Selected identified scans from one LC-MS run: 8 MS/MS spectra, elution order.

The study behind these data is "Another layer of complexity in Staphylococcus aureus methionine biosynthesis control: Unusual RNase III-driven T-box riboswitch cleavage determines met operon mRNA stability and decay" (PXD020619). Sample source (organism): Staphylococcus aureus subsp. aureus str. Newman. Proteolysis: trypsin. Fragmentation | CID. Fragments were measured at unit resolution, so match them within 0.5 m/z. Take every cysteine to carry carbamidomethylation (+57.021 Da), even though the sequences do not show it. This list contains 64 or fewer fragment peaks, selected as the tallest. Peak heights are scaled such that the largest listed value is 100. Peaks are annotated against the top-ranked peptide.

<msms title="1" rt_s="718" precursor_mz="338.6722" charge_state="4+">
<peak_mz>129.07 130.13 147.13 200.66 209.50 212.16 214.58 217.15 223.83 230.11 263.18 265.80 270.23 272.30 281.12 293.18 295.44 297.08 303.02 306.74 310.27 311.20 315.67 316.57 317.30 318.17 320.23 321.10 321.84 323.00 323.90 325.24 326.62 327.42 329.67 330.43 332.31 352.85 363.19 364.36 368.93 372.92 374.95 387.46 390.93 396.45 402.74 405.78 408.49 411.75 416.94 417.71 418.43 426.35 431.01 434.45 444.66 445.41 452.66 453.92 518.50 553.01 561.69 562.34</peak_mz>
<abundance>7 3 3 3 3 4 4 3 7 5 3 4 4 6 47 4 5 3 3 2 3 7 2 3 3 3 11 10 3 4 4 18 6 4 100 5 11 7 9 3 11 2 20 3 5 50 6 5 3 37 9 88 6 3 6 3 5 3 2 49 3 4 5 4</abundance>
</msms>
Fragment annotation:
147.13 y1+ +K
363.19 y3+ +TD
396.45 y7++
453.92 y8++ +D
374.95 y10+++ +SE
417.71 y11+++ +K
230.11 b2+ +TK
281.12 b5++ +SED
364.36 y3+ isotope
Peptide call: TKSEDSNVKTDK
How sure: 99%
Could also be: nothing close
Formula: C54H94N16O24 | Share of listed intensity explained: 41% | Bond coverage: 6 of 11 | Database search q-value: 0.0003

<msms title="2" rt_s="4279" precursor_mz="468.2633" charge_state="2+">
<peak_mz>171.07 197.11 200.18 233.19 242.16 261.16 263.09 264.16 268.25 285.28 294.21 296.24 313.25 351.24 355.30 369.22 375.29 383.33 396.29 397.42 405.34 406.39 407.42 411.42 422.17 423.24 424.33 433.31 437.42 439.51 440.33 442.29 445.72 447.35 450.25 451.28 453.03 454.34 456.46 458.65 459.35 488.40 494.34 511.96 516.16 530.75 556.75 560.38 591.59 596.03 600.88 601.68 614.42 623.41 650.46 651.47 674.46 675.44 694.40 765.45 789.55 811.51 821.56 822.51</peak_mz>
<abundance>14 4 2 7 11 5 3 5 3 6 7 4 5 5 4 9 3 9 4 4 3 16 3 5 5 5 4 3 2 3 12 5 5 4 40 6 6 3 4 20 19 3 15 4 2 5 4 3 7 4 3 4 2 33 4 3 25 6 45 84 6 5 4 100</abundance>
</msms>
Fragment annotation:
294.21 y2+ +FK
494.34 y4+ +SL
623.41 y5+ +E
694.40 y6+ +A
765.45 y7+ +A
383.33 y7++
822.51 y8+ +G
171.07 b2+ +IG
242.16 b3+ +A
313.25 b4+ +A
442.29 b5+ +E
789.55 b8+ +SLF
614.42 a7+
459.35 prec-H2O++
Peptide call: IGAAESLFK
How sure: 99%
Could also be: nothing close
Formula: C43H70N10O13 | Share of listed intensity explained: 54% | Bond coverage: 7 of 8 | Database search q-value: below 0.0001

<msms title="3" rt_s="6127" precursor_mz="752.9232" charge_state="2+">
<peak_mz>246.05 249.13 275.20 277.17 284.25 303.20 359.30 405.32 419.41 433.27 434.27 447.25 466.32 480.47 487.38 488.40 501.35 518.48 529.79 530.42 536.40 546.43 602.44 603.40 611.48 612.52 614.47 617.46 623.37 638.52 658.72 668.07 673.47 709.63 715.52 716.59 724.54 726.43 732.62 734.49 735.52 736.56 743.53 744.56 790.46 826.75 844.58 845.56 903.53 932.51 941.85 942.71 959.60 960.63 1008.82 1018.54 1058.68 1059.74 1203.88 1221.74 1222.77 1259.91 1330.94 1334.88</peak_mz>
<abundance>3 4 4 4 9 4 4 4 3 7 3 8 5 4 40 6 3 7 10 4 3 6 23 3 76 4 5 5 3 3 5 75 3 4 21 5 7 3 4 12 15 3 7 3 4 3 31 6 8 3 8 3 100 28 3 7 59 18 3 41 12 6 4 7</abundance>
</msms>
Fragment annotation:
359.30 y3+ +IAR
487.38 y4+ +K
602.44 y5+ +D
715.52 y6+ +I
844.58 y7+ +E
959.60 y8+ +D
480.47 y8++
1058.68 y9+ +V
529.79 y9++
1221.74 y10+ +Y
611.48 y10++
1334.88 y11+ +I
668.07 y11++
724.54 y12++ +I
284.25 b3+ +GII
447.25 b4+ +Y
546.43 b5+ +V
790.46 b7+ +DE
903.53 b8+ +I
1018.54 b9+ +D
1259.91 b11+ +KI
1330.94 b12+ +A
419.41 a4+
518.48 a5+
488.40 y4+ isotope
603.40 y5+ isotope
716.59 y6+ isotope
845.56 y7+ isotope
960.63 y8+ isotope
1059.74 y9+ isotope
1222.77 y10+ isotope
Peptide call: GIIYVDEIDKIAR
How sure: 99%
Could also be: nothing close
Formula: C68H113N17O21 | Share of listed intensity explained: 81% | Bond coverage: 12 of 12 | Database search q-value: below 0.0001

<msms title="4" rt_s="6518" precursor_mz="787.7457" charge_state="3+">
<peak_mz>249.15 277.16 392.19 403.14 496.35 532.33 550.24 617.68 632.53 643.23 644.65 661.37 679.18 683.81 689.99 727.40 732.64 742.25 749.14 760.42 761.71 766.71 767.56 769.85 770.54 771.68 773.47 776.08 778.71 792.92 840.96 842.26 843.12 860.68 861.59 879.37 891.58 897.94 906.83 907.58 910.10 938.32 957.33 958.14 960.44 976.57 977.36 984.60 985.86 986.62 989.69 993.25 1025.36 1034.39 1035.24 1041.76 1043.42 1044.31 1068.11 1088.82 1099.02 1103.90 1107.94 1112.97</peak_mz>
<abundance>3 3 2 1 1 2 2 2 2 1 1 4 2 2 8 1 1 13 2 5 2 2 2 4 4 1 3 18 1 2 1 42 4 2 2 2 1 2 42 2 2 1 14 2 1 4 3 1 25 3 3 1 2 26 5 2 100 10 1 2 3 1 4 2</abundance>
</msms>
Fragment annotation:
773.47 y7+
860.68 y8+ +S
989.69 y9+ +E
742.25 y14++
842.26 y16++ +VT
906.83 y17++ +E
957.33 y18++ +T
985.86 y19++ +G
1043.42 y20++ +D
277.16 b2+ +FE
392.19 b3+ +D
679.18 b6+ +GTE
976.57 b9+ +VTP
689.99 y20-H2O+++
661.37 b6-H2O+
760.42 b7-H2O+
249.15 a2+
1034.39 y20-H2O++ or b20-H2O++
Peptide call: FEDGTEVTPALLVESGVVKNEK
How sure: 99%
Could also be: nothing close
Formula: C104H169N25O37 | Share of listed intensity explained: 72% | Bond coverage: 10 of 21 | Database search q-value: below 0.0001

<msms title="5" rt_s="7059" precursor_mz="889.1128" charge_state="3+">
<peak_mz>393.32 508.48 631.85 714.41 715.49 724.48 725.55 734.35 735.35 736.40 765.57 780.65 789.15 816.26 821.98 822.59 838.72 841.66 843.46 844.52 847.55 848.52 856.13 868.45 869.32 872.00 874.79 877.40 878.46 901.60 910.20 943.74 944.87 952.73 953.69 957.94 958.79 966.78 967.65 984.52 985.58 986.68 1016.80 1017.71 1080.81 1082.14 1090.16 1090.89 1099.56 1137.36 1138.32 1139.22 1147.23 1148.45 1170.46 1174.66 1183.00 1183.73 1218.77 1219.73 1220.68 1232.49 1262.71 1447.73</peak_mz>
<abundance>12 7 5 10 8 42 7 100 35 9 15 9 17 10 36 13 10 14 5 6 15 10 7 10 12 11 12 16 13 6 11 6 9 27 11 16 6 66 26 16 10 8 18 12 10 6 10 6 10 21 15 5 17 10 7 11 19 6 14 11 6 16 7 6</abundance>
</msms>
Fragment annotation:
393.32 y3+ +AFR
508.48 y4+ +D
734.35 y6+ +PE
847.55 y7+ +I
984.52 y8+ +H
1099.56 y9+ +D
1262.71 y10+ +Y
631.85 y10++
1447.73 y12+ +GK
724.48 y12++
838.72 y14++ +LD
952.73 y16++ +DI
1016.80 y17++ +K
1090.16 y18++ +F
1147.23 y19++ +N
1183.00 y20++ +A
789.15 y20+++
1232.49 y21++ +V
821.98 y21+++
877.40 b8+
1218.77 b11+ +ILD
841.66 b15++
910.20 b16++ +H
966.78 b17++ +I
1137.36 b20++ +PED
735.35 y6+ isotope
848.52 y7+ isotope
985.58 y8+ isotope
1219.73 b11+ isotope
Peptide call: TTVANFKDILDGKYDHIPEDAFR
How sure: 99%
Could also be: nothing close
Formula: C120H181N31O38 | Share of listed intensity explained: 64% | Bond coverage: 16 of 22 | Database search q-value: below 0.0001

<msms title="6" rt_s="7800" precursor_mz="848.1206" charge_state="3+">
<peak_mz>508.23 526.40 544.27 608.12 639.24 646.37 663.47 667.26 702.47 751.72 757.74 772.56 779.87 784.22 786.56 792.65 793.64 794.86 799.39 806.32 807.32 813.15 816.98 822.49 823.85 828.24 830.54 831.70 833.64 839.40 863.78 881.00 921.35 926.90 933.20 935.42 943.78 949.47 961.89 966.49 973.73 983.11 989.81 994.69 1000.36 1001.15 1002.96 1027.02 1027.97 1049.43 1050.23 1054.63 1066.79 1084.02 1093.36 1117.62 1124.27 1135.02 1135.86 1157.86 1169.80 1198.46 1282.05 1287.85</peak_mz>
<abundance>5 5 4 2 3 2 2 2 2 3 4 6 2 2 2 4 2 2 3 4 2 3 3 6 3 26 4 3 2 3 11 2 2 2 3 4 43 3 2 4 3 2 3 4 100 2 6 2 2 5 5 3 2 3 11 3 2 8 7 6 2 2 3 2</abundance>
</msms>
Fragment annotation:
828.24 y16++
863.78 y17++ +A
943.78 y18++ +C
1000.36 y19++ +I
1093.36 y21++ +SV
544.27 b5+
Peptide call: EVESVICAPAIQLDALTTAVKEGK
How sure: 90%
Could also be: nothing close
Formula: C110H188N28O38S | Share of listed intensity explained: 51% | Bond coverage: 5 of 23 | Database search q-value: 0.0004

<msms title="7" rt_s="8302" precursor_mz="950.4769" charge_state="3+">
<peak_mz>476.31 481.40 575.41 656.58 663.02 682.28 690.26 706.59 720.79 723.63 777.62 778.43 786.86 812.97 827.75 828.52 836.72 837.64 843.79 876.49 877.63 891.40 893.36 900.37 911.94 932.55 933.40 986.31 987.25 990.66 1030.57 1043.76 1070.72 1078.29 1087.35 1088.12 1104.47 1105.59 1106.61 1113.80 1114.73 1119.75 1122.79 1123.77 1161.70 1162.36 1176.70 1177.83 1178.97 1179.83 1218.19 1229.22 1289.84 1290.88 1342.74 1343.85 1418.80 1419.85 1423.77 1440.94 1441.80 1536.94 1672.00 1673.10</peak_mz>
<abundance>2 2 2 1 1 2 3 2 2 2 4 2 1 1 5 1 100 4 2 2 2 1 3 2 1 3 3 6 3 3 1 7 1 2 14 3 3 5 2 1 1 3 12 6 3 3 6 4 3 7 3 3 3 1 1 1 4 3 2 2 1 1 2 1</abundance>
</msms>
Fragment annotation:
1161.70 y22++
1218.19 y23++ +I
893.36 y25+++ +EI
1105.59 a11+
Peptide call: DGEIIDFSAGKGEAVLKDLINTDEGSR
How sure: 90%
Could also be: nothing close
Formula: C121H197N33O46 | Share of listed intensity explained: 5% | Bond coverage: 3 of 26 | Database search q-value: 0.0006

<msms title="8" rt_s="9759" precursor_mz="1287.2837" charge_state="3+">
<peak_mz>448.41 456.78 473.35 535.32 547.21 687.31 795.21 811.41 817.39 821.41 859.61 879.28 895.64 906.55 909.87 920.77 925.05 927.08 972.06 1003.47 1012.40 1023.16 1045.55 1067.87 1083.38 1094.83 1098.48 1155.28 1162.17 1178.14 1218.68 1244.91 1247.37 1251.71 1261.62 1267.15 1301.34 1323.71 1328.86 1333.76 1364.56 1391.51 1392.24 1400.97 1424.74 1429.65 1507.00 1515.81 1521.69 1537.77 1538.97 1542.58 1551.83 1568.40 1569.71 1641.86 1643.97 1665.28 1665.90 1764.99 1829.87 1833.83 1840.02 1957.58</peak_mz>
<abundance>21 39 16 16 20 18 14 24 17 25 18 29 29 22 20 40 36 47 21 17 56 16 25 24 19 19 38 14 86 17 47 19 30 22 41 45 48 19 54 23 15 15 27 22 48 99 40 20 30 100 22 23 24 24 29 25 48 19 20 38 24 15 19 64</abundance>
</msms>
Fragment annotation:
1098.48 y9+
1429.65 y12+ +TDD
1641.86 y14+ +LV
821.41 y14++
1162.17 y20++
1218.68 y21++ +I
1364.56 y23++ +EY
1521.69 y27++
1261.62 b12+
1424.74 b13+ +Y
1537.77 b14+ +I
1665.90 b15+ +Q
1764.99 b16+ +V
1833.83 y16-H2O+
687.31 b6-H2O+
Peptide call: EVFESLIDAGAEYIQVDEPILVTDDSESYENITR
How sure: 90%
Could also be: nothing close
Formula: C169H259N39O64 | Share of listed intensity explained: 33% | Bond coverage: 10 of 33 | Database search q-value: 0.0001